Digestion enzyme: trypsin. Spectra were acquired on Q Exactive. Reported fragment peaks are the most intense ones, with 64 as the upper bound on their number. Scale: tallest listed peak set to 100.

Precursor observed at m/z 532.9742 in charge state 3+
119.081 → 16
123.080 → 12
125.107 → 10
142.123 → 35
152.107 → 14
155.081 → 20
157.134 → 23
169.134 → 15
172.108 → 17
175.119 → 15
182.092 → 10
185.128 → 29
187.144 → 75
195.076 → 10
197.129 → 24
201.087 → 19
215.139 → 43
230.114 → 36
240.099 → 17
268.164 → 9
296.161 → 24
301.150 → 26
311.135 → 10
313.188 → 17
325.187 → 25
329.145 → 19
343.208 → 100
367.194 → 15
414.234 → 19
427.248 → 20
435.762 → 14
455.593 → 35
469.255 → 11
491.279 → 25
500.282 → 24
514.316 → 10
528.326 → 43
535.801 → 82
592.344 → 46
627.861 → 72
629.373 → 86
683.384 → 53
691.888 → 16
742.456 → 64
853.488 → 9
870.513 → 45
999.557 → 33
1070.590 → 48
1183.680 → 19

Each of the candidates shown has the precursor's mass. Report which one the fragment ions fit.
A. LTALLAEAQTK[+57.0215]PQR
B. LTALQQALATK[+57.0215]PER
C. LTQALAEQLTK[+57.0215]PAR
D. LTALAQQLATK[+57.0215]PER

The answer is LTQALAEQLTK[+57.0215]PAR, option C. b and y ions with a match: 3 for A, 5 for B, 18 for C and 5 for D.

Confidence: fairly high
Matched peaks: 175.119 -> y1+ | 343.208 -> y3+ | 172.108 -> y3++ | 528.326 -> y4+ | 629.373 -> y5+ | 742.456 -> y6+ | 870.513 -> y7+ | 435.762 -> y7++ | 999.557 -> y8+ | 500.282 -> y8++ | 1070.590 -> y9+ | 535.801 -> y9++ | 1183.680 -> y10+ | 592.344 -> y10++ | 691.888 -> y12++ | 215.139 -> b2+ | 414.234 -> b4+ | 627.861 -> b11++ | 853.488 -> y7-NH3+ | 427.248 -> y7-NH3++ | 491.279 -> y8-H2O++ | 683.384 -> y12-NH3++ | 197.129 -> b2-H2O+ | 325.187 -> b3-H2O+ | 187.144 -> a2+ | 157.134 -> internal AL-CO | 185.128 -> internal AL | 201.087 -> internal AE | 230.114 -> internal TQ | 301.150 -> internal TQA | 311.135 -> internal AEQ-H2O | 313.188 -> internal QAL | 329.145 -> internal AEQ